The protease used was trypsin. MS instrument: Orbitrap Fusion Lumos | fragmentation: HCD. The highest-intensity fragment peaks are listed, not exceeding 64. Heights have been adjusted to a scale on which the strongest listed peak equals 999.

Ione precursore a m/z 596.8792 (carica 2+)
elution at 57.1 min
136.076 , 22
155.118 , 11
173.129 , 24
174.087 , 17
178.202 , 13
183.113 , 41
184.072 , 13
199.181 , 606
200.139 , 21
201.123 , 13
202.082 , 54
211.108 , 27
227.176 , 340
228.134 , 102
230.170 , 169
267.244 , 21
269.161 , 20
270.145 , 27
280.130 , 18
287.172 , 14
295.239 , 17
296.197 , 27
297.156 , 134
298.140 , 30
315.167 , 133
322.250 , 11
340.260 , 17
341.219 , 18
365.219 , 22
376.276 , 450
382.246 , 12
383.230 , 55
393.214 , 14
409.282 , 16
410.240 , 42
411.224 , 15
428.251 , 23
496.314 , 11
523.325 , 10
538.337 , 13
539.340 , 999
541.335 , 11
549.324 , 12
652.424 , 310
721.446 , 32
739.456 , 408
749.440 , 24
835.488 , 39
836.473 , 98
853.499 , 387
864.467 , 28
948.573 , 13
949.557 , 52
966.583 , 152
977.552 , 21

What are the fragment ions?
136.076 = imm Y, 173.129 = int(SL-CO), 174.087 = int(NS-CO), 183.113 = int(SL-H2O), 184.072 = int(NS-H2O), 199.181 = a2, 200.139 = int(IN-CO), 201.123 = int(SL), 202.082 = int(NS), 227.176 = b2, 228.134 = int(IN), 230.170 = intact tag, 297.156 = int(INS-H2O), 315.167 = int(INS), 322.250 = b3-H2O, 340.260 = b3, 341.219 = int(IIN), 376.276 = y1, 428.251 = int(IINS), 523.325 = b5-H2O, 539.340 = y2, 541.335 = b5, 652.424 = y3, 721.446 = y4-H2O, 739.456 = y4, 835.488 = y5-H2O, 836.473 = y5-NH3, 853.499 = y5, 948.573 = y6-H2O, 949.557 = y6-NH3, 966.583 = y6

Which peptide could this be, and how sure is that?
LIINSLYK(tmt) - 99%

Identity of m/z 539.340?
m/z 539.340 is assigned as y2, that is, the last 2 residues (YK), charge 1+.

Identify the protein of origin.
Endoplasmin (Hsp90b1, P08113), residues 88 to 95.

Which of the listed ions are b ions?
b2, b3 and b5.